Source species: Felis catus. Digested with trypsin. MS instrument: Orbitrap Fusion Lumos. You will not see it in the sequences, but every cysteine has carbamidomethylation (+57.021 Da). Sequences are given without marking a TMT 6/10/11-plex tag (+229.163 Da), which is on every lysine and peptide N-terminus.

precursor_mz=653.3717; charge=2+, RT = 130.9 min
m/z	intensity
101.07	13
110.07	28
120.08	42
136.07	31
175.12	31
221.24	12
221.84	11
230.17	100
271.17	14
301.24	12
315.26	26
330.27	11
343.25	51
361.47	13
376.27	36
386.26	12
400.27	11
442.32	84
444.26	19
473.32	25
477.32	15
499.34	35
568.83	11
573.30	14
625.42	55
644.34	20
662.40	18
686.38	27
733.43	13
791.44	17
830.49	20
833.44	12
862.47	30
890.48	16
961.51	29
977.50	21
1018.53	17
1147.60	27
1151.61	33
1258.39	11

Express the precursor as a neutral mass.
1304.729 Da, calculated as (m/z − 1.00728) × 2.

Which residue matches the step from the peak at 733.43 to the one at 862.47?
The observed gap, 129.04, agrees with the residue mass of glutamate (E), 129.04.

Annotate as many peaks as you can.
175.12: y1 +R, 733.43: y6, 862.47: y7 +E, 977.50: y8 +D, 444.26: b2 +VD, 573.30: b3 +E, 686.38: b4 +I, 833.44: b5 +F, 890.48: b6 +G, 1018.53: b7 +Q, 271.17: y2-NH3, 301.24: a1, 101.07: imm Q, 120.08: imm F, 230.17: intact tag

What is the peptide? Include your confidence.
VDEIFGQLR
Probability: 0.99

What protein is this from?
H/ACA ribonucleoprotein complex subunit (GAR1, A0ABI7ZDB5), residues 150 to 158.